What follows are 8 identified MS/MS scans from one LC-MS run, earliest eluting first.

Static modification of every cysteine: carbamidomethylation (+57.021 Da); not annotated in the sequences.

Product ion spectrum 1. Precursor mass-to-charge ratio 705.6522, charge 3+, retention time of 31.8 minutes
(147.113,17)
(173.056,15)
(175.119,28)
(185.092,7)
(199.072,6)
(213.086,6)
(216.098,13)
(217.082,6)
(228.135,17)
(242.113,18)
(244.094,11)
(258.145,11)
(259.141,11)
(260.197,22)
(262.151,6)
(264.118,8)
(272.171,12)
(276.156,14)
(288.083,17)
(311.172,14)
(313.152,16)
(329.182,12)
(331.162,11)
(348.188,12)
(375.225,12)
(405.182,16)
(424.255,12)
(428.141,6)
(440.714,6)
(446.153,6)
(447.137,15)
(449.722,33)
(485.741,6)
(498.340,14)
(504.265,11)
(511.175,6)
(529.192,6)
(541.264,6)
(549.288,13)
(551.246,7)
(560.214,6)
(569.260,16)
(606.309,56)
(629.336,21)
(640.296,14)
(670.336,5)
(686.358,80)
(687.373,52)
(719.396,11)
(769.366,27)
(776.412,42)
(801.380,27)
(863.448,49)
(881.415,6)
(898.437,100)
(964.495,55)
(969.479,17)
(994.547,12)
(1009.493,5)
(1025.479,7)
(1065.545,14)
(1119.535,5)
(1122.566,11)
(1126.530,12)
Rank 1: ASTASCPPASSEAPDGPTNAAR 0.90
What each peak is: y(9)+ (898.437), y(7)+ (686.358), y(9)++ (449.722), y(1)+ (175.119), y(16)++ (769.366), y(8)+ (801.380), y(6)+ (629.336), b(3)-H2O+ (242.113), y(10)+ (969.479), b(4)-H2O+ (313.152), int PPASSE (569.260), b(4)+ (331.162), y(9)-H2O++ (440.714), y(9)-NH3+ (881.415), b(6)-H2O+ (560.214)

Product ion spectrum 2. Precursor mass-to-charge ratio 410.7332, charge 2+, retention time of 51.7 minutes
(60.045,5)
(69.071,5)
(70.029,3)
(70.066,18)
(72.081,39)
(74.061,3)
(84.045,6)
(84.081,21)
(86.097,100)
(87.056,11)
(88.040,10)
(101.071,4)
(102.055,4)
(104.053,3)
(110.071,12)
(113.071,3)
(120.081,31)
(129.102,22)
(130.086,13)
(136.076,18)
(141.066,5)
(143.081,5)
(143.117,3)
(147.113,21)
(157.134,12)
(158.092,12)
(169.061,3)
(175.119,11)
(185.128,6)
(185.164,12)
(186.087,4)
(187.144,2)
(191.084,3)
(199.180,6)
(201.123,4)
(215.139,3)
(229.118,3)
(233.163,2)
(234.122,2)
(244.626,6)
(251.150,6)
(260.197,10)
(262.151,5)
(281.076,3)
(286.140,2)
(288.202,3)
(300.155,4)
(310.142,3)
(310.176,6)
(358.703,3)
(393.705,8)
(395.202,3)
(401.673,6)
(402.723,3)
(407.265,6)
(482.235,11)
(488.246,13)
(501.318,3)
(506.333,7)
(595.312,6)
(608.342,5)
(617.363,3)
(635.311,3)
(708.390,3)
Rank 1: NAEVFLK 0.99
What each peak is: immonium L/I (86.097), immonium V (72.081), immonium F (120.081), y(1)-H2O+ (129.102), immonium K-NH3 (84.081), y(1)+ (147.113), y(1)-NH3+ (130.086), a(2)+ (158.092), a(1)+ (87.056), y(2)+ (260.197), y(4)+ (506.333), immonium E-H2O (84.045), y(3)+ (407.265), immonium E (102.055), b(2)+ (186.087), int AEV (300.155), int EV-CO (201.123), int EV (229.118), y(5)-H2O+ (617.363), b(2)-NH3+ (169.061)

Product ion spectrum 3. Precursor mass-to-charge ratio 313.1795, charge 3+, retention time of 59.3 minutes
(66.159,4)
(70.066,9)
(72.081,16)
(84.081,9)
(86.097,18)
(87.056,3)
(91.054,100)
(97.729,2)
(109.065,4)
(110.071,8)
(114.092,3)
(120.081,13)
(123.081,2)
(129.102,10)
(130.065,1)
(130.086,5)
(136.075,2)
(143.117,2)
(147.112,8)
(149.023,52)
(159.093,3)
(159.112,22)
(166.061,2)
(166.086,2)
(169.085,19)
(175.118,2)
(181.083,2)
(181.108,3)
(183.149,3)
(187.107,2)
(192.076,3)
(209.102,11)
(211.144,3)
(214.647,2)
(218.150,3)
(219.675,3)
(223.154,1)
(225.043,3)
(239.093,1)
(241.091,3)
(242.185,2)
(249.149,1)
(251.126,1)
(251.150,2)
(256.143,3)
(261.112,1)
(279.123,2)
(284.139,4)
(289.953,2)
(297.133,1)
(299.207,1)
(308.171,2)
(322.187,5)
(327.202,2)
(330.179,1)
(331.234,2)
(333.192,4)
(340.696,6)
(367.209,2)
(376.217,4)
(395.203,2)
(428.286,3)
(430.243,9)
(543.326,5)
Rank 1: SVAHLPWK 0.99
What each peak is: a(2)+ (159.112), immonium L/I (86.097), immonium V (72.081), y(1)-H2O+ (129.102), immonium K-NH3 (84.081), immonium P (70.066), y(3)+ (430.243), y(1)+ (147.112), immonium H (110.071), y(5)++ (340.696), y(1)-NH3+ (130.086), y(4)+ (543.326), int AHL (322.187), y(6)++ (376.217), y(2)+ (333.192), immonium W (159.093), int VAH (308.171), b(2)+ (187.107), b(4)+ (395.203), a(4)+ (367.209)

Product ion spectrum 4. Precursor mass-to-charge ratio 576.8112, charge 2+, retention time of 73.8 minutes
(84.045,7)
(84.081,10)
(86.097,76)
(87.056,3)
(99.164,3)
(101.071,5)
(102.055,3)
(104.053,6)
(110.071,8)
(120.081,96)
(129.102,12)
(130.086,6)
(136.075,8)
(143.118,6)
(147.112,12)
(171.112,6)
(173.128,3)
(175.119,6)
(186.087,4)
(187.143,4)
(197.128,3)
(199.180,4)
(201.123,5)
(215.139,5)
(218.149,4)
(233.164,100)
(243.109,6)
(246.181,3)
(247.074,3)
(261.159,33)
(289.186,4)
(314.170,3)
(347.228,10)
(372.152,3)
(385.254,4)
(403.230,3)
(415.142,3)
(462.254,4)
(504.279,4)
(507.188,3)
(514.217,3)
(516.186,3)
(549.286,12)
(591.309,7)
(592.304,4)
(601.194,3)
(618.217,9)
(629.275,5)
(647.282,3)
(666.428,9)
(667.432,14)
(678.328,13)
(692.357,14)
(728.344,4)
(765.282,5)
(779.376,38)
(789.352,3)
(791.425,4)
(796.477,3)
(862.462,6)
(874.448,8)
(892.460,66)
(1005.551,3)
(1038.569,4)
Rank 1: FILTESDTVK 0.99
What each peak is: a(2)+ (233.164), immonium F (120.081), immonium L/I (86.097), y(8)+ (892.460), y(7)+ (779.376), b(2)+ (261.159), y(6)+ (678.328), y(5)+ (549.286), y(1)-H2O+ (129.102), y(1)+ (147.112), y(3)+ (347.228), immonium K-NH3 (84.081), y(8)-H2O+ (874.448), immonium E-H2O (84.045), y(1)-NH3+ (130.086), int LT (215.139), int TV (201.123), int LT-CO (187.143), y(4)+ (462.254), immonium E (102.055), y(9)+ (1005.551), y(2)+ (246.181), int TV-CO (173.128), int LT-H2O (197.128)

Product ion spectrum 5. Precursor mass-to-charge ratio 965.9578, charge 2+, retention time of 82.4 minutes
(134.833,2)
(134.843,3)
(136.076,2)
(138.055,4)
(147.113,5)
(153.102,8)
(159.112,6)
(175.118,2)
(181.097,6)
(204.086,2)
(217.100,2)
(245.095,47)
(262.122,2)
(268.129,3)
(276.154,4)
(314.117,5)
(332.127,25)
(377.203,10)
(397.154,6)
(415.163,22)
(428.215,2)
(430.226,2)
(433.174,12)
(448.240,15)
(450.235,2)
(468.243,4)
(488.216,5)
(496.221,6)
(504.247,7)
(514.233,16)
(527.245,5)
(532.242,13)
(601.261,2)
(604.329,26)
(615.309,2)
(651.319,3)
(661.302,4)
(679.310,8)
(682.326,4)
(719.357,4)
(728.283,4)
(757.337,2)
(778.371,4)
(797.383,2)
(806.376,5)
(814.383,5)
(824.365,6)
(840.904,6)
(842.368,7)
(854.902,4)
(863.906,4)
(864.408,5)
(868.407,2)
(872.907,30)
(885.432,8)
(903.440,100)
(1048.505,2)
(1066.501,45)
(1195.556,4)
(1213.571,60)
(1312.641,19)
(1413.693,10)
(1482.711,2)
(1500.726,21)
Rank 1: SVPM[Oxidation]STVFYPSDGVATEK 0.99
What each peak is: y(9)+ (903.440), y(11)+ (1213.571), int PM[Oxidation] (245.095), y(10)+ (1066.501), y(16)++ (872.907), y(6)+ (604.329), int PM[Oxidation]S (332.127), y(14)+ (1500.726), y(12)+ (1312.641), y(4)+ (448.240), int PM[Oxidation]STV (532.242), int PM[Oxidation]ST (433.174), y(13)+ (1413.693), y(3)+ (377.203), y(9)-H2O+ (885.432), int PM[Oxidation]STVF (679.310), y(16)-CH4SO++ (840.904), a(2)+ (159.112), y(16)-H2O++ iso1 (864.408), y(1)+ (147.113), int PM[Oxidation]S-H2O (314.117), int PSDGVA (527.245), y(11)-H2O+ (1195.556), y(7)+ (719.357), y(16)-H2O++ (863.906), y(2)+ (276.154), int PM[Oxidation]-CO (217.100), y(4)-H2O+ (430.226), b(6)-H2O+ (601.261), y(14)-H2O+ (1482.711), immonium Y (136.076)

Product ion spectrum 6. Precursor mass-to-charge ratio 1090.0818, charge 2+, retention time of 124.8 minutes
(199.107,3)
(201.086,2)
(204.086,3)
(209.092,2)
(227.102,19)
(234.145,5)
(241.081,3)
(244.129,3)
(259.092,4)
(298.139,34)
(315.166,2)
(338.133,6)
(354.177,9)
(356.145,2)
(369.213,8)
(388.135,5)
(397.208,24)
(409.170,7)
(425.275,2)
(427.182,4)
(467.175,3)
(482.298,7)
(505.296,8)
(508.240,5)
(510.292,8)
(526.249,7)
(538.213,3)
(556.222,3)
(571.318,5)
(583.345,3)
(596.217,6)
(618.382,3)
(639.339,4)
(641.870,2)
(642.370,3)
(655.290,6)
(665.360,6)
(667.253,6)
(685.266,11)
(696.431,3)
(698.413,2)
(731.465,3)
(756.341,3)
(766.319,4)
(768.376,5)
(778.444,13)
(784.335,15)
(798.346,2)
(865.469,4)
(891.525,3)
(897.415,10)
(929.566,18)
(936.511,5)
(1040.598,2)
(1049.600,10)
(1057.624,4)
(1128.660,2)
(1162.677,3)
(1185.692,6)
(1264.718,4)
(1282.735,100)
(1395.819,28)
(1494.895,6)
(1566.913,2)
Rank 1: EEEPEAVLPGAQPTLISAISK 0.99
What each peak is: y(13)+ (1282.735), int PEA (298.139), y(14)+ (1395.819), int PEAV (397.208), int EP (227.102), y(9)+ (929.566), b(7)+ (784.335), b(6)+ (685.266), b(8)+ (897.415), int PGAQ (354.177), int PEAVL (510.292), y(5)+ (505.296), y(12)+ (1185.692), int EEP-H2O (338.133), y(15)+ (1494.895), b(5)-H2O+ (596.217), b(6)-H2O+ (667.253), b(3)+ (388.135), y(2)+ (234.145), y(10)+ (1057.624), y(13)-H2O+ (1264.718), b(2)+ (259.092), b(7)-H2O+ (766.319), int EPEA (427.182), b(2)-H2O+ (241.081), y(6)+ (618.382), int PT (199.107), a(7)+ (756.341), b(4)-H2O+ (467.175), y(13)++ iso1 (642.370), int PTLISA (583.345), y(7)+ (731.465), y(10)-NH3+ (1040.598), y(11)+ (1128.660), int EEP (356.145), y(13)++ (641.870), y(14)++ (698.413), int PTLI (425.275), int EP-H2O (209.092), int EA (201.086)

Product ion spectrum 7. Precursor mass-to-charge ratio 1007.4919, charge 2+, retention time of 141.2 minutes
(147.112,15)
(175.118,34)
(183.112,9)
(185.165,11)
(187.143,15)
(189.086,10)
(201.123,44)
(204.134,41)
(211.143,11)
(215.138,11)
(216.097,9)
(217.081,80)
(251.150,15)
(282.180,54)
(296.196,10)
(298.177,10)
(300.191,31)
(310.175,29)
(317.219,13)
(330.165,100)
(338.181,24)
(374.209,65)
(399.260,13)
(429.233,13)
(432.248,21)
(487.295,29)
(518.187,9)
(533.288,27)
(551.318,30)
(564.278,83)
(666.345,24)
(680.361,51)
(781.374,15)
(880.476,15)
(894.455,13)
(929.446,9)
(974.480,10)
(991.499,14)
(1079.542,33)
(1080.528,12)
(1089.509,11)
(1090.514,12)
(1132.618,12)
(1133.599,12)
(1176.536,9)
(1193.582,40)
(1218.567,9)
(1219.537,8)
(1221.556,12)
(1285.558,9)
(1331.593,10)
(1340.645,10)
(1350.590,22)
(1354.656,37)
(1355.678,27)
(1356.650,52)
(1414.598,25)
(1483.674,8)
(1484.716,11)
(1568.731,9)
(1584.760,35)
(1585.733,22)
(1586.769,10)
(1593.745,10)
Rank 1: SELVTESQMQSIFTDIGK selected as M+1 0.90
What each peak is: b(3)+ (330.165), b(2)+ (217.081), y(6)+ (680.361), y(2)+ (204.134), y(12)+ (1354.656), y(14)+ (1584.760), y(3)-NH3+ (300.191), y(5)+ (533.288), y(4)+ (432.248), y(1)+ (147.112), y(8)+ (880.476), y(9)-NH3+ (991.499), b(4)+ (429.233), y(3)+ (317.219), a(2)+ (189.086)

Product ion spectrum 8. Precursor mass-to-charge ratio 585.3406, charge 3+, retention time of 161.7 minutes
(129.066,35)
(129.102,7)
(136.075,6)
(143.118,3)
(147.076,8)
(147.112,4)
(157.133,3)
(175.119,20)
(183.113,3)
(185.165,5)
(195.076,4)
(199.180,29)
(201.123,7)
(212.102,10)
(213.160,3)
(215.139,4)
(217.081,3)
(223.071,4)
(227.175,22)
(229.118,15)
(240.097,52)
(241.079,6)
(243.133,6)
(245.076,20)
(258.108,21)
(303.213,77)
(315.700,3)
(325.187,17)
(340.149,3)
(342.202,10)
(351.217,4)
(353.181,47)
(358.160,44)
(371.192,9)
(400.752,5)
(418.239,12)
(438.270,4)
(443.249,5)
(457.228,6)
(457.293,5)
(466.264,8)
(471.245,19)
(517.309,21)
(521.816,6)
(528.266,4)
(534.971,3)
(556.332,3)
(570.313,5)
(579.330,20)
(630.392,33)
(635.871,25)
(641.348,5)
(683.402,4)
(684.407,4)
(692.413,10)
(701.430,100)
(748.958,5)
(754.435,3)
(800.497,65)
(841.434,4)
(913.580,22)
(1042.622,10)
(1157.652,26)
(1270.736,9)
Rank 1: EQLLLDELVALVDKR 0.99
What each peak is: y(6)+ (701.430), y(2)+ (303.213), y(7)+ (800.497), b(2)-H2O+ (240.097), b(3)-H2O+ (353.181), int LDE (358.160), y(5)+ (630.392), int LL-CO (199.180), y(10)+ (1157.652), y(11)++ (635.871), y(8)+ (913.580), int LL (227.175), b(2)+ (258.108), y(4)+ (517.309), int DE (245.076), y(10)++ (579.330), y(1)+ (175.119), int LLDE (471.245), int LD (229.118), y(3)+ (418.239), int LLD (342.202), y(9)+ (1042.622), y(12)++ (692.413), y(11)+ (1270.736), b(3)+ (371.192), b(4)-H2O+ (466.264), int LD-CO (201.123), int EL (243.133), int DELV (457.228), y(9)++ (521.816), b(2)-NH3+ (241.079), y(8)++ (457.293), y(13)++ (748.958), y(7)++ (400.752), int LV-CO (185.165), int EL-CO (215.139), y(6)-NH3+ (684.407), y(6)++ (351.217), y(12)-H2O++ (683.402), b(7)+ (841.434), int LV (213.160), int DE-CO (217.081), y(5)++ (315.700), int LDE-H2O (340.149)

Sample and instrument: Material from Mus musculus was analysed. Recorded for this sample: material: whole brain; genotype: microglia-specific Grb2 knockout (Cx3cr1-Cre Grb2 fl/fl); health: hydrocephalus. For digestion, trypsin was used. The instrument in this experiment was Q Exactive Plus; ions were fragmented by HCD.